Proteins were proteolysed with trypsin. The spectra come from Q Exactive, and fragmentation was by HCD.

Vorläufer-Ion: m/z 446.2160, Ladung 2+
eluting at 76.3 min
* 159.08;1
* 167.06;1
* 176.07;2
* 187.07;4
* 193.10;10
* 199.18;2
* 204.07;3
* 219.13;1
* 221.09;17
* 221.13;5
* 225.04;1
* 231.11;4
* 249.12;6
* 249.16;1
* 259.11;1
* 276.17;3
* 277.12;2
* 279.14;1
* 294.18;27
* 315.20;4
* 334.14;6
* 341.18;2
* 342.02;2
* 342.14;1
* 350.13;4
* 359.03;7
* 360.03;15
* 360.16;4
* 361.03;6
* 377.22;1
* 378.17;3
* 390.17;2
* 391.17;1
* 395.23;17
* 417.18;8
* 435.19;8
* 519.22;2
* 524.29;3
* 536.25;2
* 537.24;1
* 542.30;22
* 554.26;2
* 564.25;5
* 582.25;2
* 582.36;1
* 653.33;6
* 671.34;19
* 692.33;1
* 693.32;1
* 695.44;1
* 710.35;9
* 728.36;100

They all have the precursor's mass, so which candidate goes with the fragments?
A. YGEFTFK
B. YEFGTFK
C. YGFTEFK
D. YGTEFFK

Best fit: A
b and y ions that find a matching peak: 7 for A, 3 for B, 4 for C and 4 for D.

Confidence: 0.99
Interpreted peaks: y6 (728.36) | y2 (294.18) | y4 (542.30) | y5 (671.34) | y3 (395.23) | b2 (221.09) | a2 (193.10) | y6-H2O (710.35) | internal GEFT (435.19) | y5-H2O (653.33) | internal FT (249.12) | internal GEF (334.14) | internal FT-CO (221.13) | internal FT-H2O (231.11) | b3 (350.13) | internal GE (187.07) | y2-H2O (276.17) | y4-H2O (524.29) | internal EF (277.12) | internal EF-H2O (259.11) | internal GE-CO (159.08) | y3-H2O (377.22)